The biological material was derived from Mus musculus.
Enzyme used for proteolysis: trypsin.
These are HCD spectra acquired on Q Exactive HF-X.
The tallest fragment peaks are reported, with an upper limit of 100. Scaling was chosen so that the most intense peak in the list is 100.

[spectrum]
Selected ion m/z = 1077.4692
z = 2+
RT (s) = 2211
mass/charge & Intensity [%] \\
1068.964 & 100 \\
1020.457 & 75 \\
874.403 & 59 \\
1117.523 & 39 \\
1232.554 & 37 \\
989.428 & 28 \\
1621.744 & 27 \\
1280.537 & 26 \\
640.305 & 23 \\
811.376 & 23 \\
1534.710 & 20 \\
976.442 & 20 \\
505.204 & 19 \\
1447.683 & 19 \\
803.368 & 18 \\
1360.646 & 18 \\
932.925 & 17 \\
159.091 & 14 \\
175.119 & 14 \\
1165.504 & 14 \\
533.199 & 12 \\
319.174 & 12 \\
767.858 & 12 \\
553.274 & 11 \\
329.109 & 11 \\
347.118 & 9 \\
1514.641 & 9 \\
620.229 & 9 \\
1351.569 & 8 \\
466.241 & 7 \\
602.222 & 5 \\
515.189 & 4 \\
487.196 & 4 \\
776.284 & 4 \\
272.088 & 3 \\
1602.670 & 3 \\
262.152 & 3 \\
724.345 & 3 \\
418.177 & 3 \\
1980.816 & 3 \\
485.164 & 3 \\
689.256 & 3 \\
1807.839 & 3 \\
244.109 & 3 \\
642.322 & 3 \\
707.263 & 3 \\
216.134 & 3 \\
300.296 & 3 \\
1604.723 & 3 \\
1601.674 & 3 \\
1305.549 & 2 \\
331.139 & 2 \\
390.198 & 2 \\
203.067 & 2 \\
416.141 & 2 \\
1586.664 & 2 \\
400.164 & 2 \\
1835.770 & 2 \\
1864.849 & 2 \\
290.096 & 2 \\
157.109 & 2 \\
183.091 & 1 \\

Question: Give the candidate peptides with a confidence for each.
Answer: {"DSSGWSSSKDKDAYSSFGSR": "99%"}

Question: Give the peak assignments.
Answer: 175.119 y1 +R, 262.152 y2 +S, 319.174 y3 +G, 466.241 y4 +F, 553.274 y5 +S, 640.305 y6 +S, 803.368 y7 +Y, 874.403 y8 +A, 989.428 y9 +D, 1117.523 y10 +K, 1232.554 y11 +D, 1360.646 y12 +K, 1447.683 y13 +S, 724.345 y13++, 1534.710 y14 +S, 767.858 y14++, 1621.744 y15 +S, 811.376 y15++, 1807.839 y16 +W, 1864.849 y17 +G, 932.925 y17++, 976.442 y18++ +S, 203.067 b2 +DS, 290.096 b3 +S, 347.118 b4 +G, 533.199 b5 +W, 620.229 b6 +S, 707.263 b7 +S, 1165.504 b11, 1280.537 b12 +D, 1351.569 b13 +A, 1514.641 b14 +Y, 1601.674 b15 +S, 1835.770 b17 +SF, 157.109 y1-H2O, 1604.723 y15-NH3, 272.088 b3-H2O, 329.109 b4-H2O, 515.189 b5-H2O, 602.222 b6-H2O, 689.256 b7-H2O, 776.284 b8-H2O, 505.204 a5, 1068.964 precursor-NH3++, 216.134 int(SK), 244.109 int(GW), 331.139 int(SGW), 390.198 int(SSSK), 159.091 Imm-W, 1602.670 b15 isotope